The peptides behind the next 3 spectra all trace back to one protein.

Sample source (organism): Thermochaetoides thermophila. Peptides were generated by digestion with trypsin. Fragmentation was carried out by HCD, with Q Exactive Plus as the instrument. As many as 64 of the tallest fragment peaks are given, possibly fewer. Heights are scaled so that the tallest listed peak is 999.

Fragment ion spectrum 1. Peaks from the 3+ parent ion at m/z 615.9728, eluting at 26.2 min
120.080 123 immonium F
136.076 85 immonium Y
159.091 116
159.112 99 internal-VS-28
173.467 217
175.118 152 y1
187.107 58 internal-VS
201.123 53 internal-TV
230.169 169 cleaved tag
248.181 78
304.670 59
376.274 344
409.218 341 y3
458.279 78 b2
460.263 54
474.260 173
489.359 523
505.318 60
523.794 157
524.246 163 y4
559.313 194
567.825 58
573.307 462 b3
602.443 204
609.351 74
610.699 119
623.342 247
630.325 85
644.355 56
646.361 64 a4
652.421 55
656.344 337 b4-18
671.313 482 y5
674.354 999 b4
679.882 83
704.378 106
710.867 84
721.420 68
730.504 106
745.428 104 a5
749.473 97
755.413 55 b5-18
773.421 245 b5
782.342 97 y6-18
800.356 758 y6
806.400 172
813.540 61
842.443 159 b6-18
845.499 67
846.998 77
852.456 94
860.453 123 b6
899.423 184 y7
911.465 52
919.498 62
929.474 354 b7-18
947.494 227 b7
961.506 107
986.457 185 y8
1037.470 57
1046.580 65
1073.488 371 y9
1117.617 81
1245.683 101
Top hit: [+229.1629]-LDDTVSSVEFDYAR
Probability: 99%
Likely interfering peptide: [+229.1629]-RPFTSEVAQILK[+229.1629], charge 3, m/z 616.38; its peaks: 376.274 is y1; 489.359 is y2; 602.443 is y3; 730.504 is y4; 1046.580 is b7; 1117.617 is b8; 1245.683 is b9

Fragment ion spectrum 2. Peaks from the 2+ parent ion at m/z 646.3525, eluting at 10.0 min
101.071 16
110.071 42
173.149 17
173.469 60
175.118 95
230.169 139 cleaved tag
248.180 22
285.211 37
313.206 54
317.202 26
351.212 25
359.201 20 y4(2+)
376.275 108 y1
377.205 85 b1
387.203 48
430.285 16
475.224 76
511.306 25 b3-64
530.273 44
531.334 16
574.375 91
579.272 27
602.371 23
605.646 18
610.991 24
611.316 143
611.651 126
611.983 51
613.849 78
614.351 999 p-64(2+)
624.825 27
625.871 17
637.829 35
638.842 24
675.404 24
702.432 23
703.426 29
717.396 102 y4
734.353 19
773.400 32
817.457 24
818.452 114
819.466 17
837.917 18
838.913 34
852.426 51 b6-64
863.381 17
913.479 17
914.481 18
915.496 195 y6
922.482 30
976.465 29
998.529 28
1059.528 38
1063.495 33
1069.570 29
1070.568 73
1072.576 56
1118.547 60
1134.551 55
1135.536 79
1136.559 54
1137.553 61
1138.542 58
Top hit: [+229.1629]-M[+15.9949]PTPEDK[+229.1629]
Probability: 95%

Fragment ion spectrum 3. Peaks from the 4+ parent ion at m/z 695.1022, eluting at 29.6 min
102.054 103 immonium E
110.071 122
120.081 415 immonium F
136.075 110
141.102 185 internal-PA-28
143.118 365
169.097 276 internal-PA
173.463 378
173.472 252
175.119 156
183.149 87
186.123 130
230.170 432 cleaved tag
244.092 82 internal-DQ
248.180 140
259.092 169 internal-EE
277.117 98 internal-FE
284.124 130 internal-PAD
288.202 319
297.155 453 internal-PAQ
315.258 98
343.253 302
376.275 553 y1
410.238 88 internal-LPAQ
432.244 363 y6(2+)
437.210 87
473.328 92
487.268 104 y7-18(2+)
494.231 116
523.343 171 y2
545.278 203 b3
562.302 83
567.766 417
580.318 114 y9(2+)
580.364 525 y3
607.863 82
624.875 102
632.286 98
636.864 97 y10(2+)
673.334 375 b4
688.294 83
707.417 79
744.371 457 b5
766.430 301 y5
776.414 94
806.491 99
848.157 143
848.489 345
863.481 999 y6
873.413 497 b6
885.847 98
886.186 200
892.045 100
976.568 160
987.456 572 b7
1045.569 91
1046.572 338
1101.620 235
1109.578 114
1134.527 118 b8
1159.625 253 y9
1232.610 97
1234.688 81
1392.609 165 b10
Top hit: [+229.1629]-AEDQAENFEEILPAQPADGFK[+229.1629]
Probability: 99%

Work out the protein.
Histone acetyltransferase type B catalytic subunit (CTHT_0069790, G0SHF0, Chaetomium thermophilum).

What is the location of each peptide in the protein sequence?
MPTPEDK (389-395), LDDTVSSVEFDYAR (429-442), AEDQAENFEEILPAQPADGFK (447-467).

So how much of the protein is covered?
8% coverage, from 42 of 509 residues.